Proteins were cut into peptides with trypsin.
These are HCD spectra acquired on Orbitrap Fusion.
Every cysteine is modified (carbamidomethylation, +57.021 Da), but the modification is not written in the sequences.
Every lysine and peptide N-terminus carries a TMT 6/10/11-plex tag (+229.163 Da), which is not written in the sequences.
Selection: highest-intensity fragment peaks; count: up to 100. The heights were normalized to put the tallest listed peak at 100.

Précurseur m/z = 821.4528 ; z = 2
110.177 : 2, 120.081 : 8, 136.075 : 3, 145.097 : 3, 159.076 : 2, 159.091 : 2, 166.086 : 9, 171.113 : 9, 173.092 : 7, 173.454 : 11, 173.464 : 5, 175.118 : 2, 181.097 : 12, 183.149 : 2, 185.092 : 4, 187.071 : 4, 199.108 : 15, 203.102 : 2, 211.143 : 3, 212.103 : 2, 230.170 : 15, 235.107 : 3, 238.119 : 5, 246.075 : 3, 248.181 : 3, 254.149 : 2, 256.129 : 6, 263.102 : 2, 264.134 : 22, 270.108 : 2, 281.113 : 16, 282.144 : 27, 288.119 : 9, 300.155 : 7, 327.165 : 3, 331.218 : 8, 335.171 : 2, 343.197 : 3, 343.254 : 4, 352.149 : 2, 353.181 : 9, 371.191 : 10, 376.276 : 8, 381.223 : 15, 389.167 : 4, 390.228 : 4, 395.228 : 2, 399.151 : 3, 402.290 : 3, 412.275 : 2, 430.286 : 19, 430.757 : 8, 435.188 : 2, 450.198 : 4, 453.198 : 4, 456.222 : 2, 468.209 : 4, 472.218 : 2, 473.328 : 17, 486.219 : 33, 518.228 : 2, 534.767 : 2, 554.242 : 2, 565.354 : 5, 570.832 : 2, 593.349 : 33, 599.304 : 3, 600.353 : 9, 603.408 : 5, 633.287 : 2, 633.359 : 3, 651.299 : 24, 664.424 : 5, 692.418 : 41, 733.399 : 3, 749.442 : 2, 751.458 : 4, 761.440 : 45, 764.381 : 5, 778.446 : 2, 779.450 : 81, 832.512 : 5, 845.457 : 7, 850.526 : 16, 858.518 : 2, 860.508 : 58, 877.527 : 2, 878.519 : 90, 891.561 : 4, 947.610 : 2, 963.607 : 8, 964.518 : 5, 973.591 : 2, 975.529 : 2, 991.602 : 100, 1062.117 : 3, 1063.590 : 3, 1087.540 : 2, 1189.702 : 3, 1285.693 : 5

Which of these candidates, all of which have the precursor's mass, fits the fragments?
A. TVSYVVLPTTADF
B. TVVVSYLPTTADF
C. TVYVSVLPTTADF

Result: C, TVYVSVLPTTADF.

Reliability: 0.99
Fragment annotation: b7 at 991.60, b6 at 878.52, b5 at 779.45, b6-18 at 860.51, b5-18 at 761.44, b4 at 692.42, int. PTTAD at 486.22, b3 at 593.35, int. PTT-18 at 282.14, y6 at 651.30, b2 at 430.29, y2 at 281.11, a6 at 850.53, int. PT at 199.11, whole tag at 230.17, int. PT-18 at 181.10, int. PTTA at 371.19, int. TAD at 288.12, int. PT-28 at 171.11, y1 at 166.09, b1 at 331.22, imm. F at 120.08, a7 at 963.61, int. PTT at 300.16, int. TA at 173.09, a4 at 664.42, y7 at 764.38, a3 at 565.35, y4 at 453.20, int. AD at 187.07, int. TTAD at 389.17, int. TT-18 at 185.09, a5 at 751.46, imm. Y at 136.08, a2 at 402.29, int. TA-28 at 145.10, b9 at 1189.70, int. LP at 211.14, int. LP-28 at 183.15, b7-18 at 973.59, y2-18 at 263.10, y6-18 at 633.29, y5 at 554.24, y3 at 352.15, int. TAD-18 at 270.11, int. AD-28 at 159.08, b2-18 at 412.28, int. TT at 203.10, y4-18 at 435.19